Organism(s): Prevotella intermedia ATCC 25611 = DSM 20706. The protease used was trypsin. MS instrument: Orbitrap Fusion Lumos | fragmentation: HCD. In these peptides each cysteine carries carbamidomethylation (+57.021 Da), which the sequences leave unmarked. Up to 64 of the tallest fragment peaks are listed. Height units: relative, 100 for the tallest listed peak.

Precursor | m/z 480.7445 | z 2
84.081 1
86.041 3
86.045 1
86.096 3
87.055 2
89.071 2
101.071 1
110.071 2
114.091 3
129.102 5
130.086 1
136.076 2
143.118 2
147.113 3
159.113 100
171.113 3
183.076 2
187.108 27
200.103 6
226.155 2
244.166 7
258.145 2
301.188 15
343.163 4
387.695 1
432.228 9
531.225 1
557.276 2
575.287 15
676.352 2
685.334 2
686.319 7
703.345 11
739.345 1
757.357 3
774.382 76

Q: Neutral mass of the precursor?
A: The expression (m/z − 1.00728) × 2 evaluates to 959.474 Da.

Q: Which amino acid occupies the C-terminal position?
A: K, lysine.

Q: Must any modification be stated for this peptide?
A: Yes. On the peptide: methylation on E5.

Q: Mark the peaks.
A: a2 at 159.113, y7 at 774.382, b2 at 187.108, y3 at 301.188, y5 at 575.287, y6 at 703.345, y4 at 432.228, y6-17 at 686.319, y2 at 244.166, int. AQ at 200.103, y1-18 at 129.102, int. AQE(+14.02) at 343.163, y1 at 147.113, int. VA at 171.113, y7-17 at 757.357, y2-18 at 226.155, b3 at 258.145, y6-18 at 685.334, y5-18 at 557.276, int. VA-28 at 143.118, K-17 immonium at 84.081, y7^2 at 387.695, y1-17 at 130.086, Q immonium at 101.071

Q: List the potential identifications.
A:
1. SVAQE(+14.02)MGPK | 90%